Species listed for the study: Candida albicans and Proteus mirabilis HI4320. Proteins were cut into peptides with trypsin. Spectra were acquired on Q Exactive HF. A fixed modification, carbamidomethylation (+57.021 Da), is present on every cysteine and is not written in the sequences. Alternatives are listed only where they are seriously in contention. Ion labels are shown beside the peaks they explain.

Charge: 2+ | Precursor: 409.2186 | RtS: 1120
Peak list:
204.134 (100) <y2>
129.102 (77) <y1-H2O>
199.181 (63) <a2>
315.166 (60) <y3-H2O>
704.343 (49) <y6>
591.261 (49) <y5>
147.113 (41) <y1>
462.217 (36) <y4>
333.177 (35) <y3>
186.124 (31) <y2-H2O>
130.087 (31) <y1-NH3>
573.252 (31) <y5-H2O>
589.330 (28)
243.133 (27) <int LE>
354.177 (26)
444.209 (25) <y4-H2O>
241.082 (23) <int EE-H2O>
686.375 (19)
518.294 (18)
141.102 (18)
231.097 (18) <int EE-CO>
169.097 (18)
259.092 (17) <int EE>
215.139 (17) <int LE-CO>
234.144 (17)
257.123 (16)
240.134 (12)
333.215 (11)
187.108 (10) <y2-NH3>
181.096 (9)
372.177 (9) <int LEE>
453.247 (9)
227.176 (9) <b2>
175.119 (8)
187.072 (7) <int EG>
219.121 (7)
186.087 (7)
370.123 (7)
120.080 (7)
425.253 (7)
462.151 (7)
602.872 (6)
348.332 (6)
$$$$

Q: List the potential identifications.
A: ILEEEGK
Confidence in the match: 99%
Other possibilities: nothing close

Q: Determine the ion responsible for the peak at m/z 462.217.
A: The signal at m/z 462.217 corresponds to y4, namely the last 4 residues (EEGK), charge 1+.

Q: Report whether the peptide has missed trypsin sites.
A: It has none.

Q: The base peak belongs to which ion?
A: That's y2 at m/z 204.134, in other words the last 2 residues (GK), charge 1+.

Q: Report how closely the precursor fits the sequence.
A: Against the calculated m/z of 409.2187, the error is -0.3 ppm.